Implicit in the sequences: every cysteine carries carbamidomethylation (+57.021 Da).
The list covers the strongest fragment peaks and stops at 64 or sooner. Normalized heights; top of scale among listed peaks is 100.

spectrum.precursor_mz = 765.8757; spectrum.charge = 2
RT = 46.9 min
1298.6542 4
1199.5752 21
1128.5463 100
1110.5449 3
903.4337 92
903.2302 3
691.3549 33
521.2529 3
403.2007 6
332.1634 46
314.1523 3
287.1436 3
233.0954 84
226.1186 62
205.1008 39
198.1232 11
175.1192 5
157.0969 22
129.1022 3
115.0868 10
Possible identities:
1. TMVAPQPDGLGMSAR, probability 99%
PTMs: none | Explained intensity: 92% | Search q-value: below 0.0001 | Measured neutral mass: 1529.737 Da
What each peak is: 175.1192 = y1, 198.1232 = int(PQ-CO), 205.1008 = a2, 226.1186 = int(PQ), 233.0954 = b2, 314.1523 = b3-H2O, 332.1634 = b3, 403.2007 = b4, 521.2529 = y5, 691.3549 = y7, 903.4337 = y9, 1110.5449 = y11-H2O, 1128.5463 = y11, 1199.5752 = y12, 1298.6542 = y13

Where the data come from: Derived from Microbacterium sp. Recorded for this sample: strain: HG3. The protease used was trypsin. Instrument | Q Exactive HF.